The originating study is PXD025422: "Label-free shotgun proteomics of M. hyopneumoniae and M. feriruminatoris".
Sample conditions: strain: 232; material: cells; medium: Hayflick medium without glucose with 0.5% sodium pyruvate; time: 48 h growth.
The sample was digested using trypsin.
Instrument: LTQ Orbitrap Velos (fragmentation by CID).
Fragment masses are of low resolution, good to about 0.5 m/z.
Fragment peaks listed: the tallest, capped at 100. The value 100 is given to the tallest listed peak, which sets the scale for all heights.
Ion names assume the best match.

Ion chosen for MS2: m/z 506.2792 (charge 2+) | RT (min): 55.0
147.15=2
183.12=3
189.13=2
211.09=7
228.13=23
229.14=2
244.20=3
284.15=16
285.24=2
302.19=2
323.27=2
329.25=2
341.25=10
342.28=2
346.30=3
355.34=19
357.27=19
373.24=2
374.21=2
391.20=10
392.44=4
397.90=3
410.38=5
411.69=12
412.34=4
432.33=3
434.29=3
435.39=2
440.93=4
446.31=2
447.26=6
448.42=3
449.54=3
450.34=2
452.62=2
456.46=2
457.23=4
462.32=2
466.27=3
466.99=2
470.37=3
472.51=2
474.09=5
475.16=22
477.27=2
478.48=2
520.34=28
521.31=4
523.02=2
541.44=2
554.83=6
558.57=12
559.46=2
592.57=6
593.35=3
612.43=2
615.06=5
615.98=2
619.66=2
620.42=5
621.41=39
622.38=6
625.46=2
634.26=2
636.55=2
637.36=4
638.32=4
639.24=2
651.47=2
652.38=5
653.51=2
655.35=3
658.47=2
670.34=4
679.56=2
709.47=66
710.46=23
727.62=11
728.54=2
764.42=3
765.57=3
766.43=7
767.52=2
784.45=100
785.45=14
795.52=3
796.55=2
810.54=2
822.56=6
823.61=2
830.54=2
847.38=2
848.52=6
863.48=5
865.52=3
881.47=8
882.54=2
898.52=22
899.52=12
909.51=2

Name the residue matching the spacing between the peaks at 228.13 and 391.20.
The peaks are 163.07 apart, matching tyrosine (Y) with residue mass 163.06.

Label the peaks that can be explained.
b2-NH3 = 211.09; b2 = 228.13; y3 = 357.27; b3-NH3 = 374.21; b3 = 391.20; b4-NH3 = 475.16; y4 = 520.34; y4 M+1 = 521.31; y5 = 621.41; y5 M+1 = 622.38; b5-H2O = 637.36; b5-NH3 = 638.32; b5 = 655.35; y6-H2O = 766.43; y6-H2O M+1 = 767.52; y6 = 784.45; y6 M+1 = 785.45; b7-H2O = 847.38; b7-NH3 = 848.52; b7 = 865.52; y7-NH3 = 881.47; y7-NH3 M+1 = 882.54; y7 = 898.52; y7 M+1 = 899.52

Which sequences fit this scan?
1. INYTYPIK (99%)